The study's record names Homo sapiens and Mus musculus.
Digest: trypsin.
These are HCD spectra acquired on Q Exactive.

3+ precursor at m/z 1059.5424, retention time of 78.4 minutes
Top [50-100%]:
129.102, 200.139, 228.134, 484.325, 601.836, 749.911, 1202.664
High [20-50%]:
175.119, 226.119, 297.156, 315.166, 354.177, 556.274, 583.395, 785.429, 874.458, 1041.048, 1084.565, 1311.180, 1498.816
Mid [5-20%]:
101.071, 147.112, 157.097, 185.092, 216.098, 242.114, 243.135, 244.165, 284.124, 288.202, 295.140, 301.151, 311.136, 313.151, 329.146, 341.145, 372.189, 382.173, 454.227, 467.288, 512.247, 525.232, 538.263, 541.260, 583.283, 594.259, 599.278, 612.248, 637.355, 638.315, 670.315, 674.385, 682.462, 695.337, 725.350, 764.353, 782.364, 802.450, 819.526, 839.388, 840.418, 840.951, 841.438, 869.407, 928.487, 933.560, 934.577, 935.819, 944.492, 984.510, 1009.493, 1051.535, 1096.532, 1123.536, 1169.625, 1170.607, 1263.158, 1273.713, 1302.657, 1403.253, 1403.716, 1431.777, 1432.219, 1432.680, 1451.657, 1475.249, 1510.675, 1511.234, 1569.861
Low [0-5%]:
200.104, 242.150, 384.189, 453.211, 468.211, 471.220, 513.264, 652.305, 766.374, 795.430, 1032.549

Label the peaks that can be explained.
175.119 is y(1)+ +R | 288.202 is y(2)+ +L | 484.325 is y(4)+ +PV | 583.395 is y(5)+ +V | 682.462 is y(6)+ +V | 819.526 is y(7)+ +H | 933.560 is y(8)+ +N | 467.288 is y(8)++ | 1202.664 is y(11)+ +PGD | 601.836 is y(11)++ | 1273.713 is y(12)+ +A | 637.355 is y(12)++ | 1498.816 is y(14)+ +PQ | 749.911 is y(14)++ | 1569.861 is y(15)+ +A | 785.429 is y(15)++ | 928.487 is y(18)++ +SAQ | 1041.048 is y(20)++ +PQ | 1084.565 is y(21)++ +S | 1169.625 is y(23)++ +GI | 1311.180 is y(26)++ +PGE | 1475.249 is y(30)++ | 157.097 is b(1)+ +(cam)-V | 228.134 is b(2)+ +A | 315.166 is b(3)+ +S | 372.189 is b(4)+ +G | 556.274 is b(6)+ +PS | 839.388 is b(9)+ +PGE | 1009.493 is b(11)+ +GI | 1096.532 is b(12)+ +S | 840.951 is y(16)-NH3++ | 1032.549 is y(20)-NH3++ | 1302.657 is y(26)-NH3++ | 297.156 is b(3)-H2O+ | 354.177 is b(4)-H2O+ | 538.263 is b(6)-H2O+ | 129.102 is a(1)+ | 200.139 is a(2)+ | 185.092 is int. PS | 200.104 is int. AQ | 216.098 is int. QS | 226.119 is int. PQ | 242.114 is int. SGP | 284.124 is int. PGE | 295.140 is int. SPQ-H2O | 313.151 is int. SPQ | 329.146 is int. SGPS | 341.145 is int. PGEG | 384.189 is int. PQSA | 454.227 is int. PGEGI | 468.211 is int. PSPGE | 512.247 is int. PQSAQ | 525.232 is int. PSPGEG | 541.260 is int. PGEGIS | 583.283 is int. PQSAQA | 101.071 is immonium Q

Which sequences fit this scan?
1. (cam)-VASGPSPGEGISPQSAQAPQAPGDNHVVPVLR (confidence 0.90)

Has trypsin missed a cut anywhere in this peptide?
There are none.

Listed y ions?
y1, y2, y4, y5, y6, y7, y8, y11, y12, y14, y15, y18, y20, y21, y23, y26 and y30.